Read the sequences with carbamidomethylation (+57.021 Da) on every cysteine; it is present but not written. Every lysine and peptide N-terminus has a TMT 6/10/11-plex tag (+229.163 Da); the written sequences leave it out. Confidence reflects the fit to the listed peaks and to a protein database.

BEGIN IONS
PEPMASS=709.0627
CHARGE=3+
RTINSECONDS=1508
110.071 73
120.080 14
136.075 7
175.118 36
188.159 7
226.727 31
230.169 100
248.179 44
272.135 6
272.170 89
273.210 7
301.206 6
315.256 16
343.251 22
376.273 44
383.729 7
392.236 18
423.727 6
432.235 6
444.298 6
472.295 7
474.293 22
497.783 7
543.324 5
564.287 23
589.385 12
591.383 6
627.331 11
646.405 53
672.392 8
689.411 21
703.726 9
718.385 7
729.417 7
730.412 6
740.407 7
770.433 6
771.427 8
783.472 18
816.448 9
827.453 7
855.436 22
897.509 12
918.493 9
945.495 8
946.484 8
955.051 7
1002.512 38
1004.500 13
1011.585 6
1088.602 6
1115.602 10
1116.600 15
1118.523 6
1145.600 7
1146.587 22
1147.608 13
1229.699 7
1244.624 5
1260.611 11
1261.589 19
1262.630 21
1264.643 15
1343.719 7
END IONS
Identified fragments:
y1: 376.273
y3: 589.385
y4: 646.405
y5: 783.472
y5++: 392.236
y6: 897.509
b1: 343.251
b2: 474.293
b4: 672.392
b5: 729.417
b6: 816.448
b7: 945.495
b8: 1002.512
b9: 1115.602
b12++: 740.407
y5-NH3++: 383.729
y12-H2O++: 718.385
a1: 315.256
imm(H): 110.071
intact tag: 230.169
b5 isotope: 730.412
b7 isotope: 946.484
Candidate peptides:
1. IMPTGSEGILNHGNVK (confidence 99%)
Matched intensity: 46% | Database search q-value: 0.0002 | Protein's organism: Arabidopsis thaliana | Stretches of unproven order: P3-T4, N14-V15

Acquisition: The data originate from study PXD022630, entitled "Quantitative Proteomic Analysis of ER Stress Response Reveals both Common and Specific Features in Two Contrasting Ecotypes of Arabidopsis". Organism(s): Arabidopsis thaliana. Conditions of this sample: material: whole seedlings. Digestion protease: trypsin. Mass spectrometer Q Exactive, fragmentation HCD.